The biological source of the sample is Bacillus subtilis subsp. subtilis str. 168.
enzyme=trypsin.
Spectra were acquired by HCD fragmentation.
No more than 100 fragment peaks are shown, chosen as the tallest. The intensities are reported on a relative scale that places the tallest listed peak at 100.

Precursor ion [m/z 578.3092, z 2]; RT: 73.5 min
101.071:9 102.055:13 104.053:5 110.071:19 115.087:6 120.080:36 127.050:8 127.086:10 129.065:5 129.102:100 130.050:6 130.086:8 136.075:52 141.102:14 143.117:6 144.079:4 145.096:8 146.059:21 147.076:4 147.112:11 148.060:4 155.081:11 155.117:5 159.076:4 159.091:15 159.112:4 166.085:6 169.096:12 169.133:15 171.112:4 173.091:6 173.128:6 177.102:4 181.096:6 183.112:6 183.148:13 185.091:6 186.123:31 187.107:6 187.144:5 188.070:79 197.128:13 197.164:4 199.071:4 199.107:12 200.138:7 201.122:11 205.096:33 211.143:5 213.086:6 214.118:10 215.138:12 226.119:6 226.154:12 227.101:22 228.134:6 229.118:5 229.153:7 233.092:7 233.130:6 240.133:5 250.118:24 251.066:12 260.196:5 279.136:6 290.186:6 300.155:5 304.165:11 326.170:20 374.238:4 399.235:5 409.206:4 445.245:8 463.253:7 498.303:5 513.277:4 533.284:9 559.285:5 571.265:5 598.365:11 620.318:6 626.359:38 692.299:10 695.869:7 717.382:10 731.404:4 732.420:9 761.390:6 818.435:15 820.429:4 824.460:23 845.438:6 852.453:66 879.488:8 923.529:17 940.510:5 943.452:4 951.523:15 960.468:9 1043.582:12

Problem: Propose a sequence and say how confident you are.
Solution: IERVQPEVW (prob. 98%)

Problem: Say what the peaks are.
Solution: Q immonium 101.071, E immonium 102.055, W immonium 159.091, y(1) 205.096, a(2) 215.138, y(2) 304.165, b(3) 399.235, b(4) 498.303, a(5) 598.365, b(5) 626.359, a(7) 824.460, b(7) 852.453, a(8) 923.529, b(8) 951.523

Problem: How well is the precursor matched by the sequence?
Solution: The computed m/z is 578.3115; the error is therefore -3.9 ppm.

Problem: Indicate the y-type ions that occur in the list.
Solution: y1 and y2.

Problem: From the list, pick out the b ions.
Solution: b3, b4, b5, b7 and b8.